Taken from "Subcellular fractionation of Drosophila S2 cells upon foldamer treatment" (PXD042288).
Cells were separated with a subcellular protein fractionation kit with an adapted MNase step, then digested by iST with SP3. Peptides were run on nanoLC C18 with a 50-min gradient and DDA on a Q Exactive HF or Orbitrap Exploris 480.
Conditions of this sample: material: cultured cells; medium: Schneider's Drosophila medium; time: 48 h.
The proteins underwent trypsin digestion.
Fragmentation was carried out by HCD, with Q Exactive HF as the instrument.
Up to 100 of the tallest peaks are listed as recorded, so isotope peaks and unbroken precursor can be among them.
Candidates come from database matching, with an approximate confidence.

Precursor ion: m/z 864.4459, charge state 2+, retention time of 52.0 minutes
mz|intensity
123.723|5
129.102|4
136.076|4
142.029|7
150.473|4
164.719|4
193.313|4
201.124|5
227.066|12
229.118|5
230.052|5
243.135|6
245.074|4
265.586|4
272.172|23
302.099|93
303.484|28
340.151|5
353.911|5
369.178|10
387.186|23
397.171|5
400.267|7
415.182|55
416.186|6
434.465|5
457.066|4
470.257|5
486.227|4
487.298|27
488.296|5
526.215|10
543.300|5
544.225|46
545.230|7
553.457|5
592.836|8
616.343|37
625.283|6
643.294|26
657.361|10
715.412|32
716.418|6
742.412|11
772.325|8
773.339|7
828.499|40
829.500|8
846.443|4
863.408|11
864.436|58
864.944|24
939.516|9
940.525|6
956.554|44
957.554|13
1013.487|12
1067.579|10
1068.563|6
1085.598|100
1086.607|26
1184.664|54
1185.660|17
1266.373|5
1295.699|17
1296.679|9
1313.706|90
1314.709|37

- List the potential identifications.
  #1 [Acetyl]-SDGIEVEQLVESKPR, 0.99

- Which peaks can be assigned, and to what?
  y(9)+ at 1085.598; b(3)+ at 302.099; y(11)+ at 1313.706; b(4)+ at 415.182; y(10)+ at 1184.664; b(5)+ at 544.225; y(8)+ at 956.554; y(7)+ at 828.499; y(5)+ at 616.343; y(11)+ 13C at 1314.709; y(6)+ at 715.412; y(4)+ at 487.298; b(6)+ at 643.294; y(9)+ 13C at 1086.607; y(2)+ at 272.172; a(4)+ at 387.186; y(10)+ 13C at 1185.660; y(11)-H2O+ at 1295.699; y(8)+ 13C at 957.554; b(9)+ at 1013.487; b(2)-H2O+ at 227.066; y(13)++ at 742.412; b(5)-H2O+ at 526.215; y(11)++ at 657.361; y(9)-H2O+ at 1067.579; y(11)-NH3+ at 1296.679; y(10)++ at 592.836; y(7)+ 13C at 829.500; b(5)+ 13C at 545.230; y(3)+ at 400.267; y(6)+ 13C at 716.418; b(4)+ 13C at 416.186; internal IE at 243.135; b(6)-H2O+ at 625.283; y(9)-NH3+ at 1068.563; b(4)-H2O+ at 397.171; internal EV-CO at 201.124; y(4)+ 13C at 488.296; internal EV at 229.118; y(9)++ at 543.300; b(2)+ at 245.074